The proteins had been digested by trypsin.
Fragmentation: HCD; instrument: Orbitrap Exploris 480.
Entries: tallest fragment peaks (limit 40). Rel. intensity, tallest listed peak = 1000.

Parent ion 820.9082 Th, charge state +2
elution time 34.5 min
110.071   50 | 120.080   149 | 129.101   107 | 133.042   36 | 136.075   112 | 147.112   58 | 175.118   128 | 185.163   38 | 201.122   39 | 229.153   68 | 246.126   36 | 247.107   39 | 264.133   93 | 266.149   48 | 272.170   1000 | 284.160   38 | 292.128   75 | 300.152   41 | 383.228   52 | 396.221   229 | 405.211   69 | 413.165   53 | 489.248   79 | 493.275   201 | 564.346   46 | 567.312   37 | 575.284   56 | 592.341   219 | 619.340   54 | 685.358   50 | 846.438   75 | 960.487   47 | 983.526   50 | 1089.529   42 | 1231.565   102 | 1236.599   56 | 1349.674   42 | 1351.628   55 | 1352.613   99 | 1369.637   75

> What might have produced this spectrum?
QYLFENPSKFDPR
Est. probability: 99%

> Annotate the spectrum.
- 175.118: y(1)
- 272.170: y(2)
- 846.438: y(7)
- 960.487: y(8)
- 1089.529: y(9)
- 1236.599: y(10)
- 1349.674: y(11)
- 292.128: b(2)
- 405.211: b(3)
- 1369.637: b(11)
- 1351.628: b(11)-18
- 1352.613: b(11)-17
- 264.133: a(2)
- 575.284: int PSKFD
- 120.080: immonium F
- 136.075: immonium Y

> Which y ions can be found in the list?
y1, y2, y7, y8, y9, y10 and y11.

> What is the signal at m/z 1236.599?
Peak at m/z 1236.599, assigned y(10): the last 10 residues (FENPSKFDPR), charge 1+.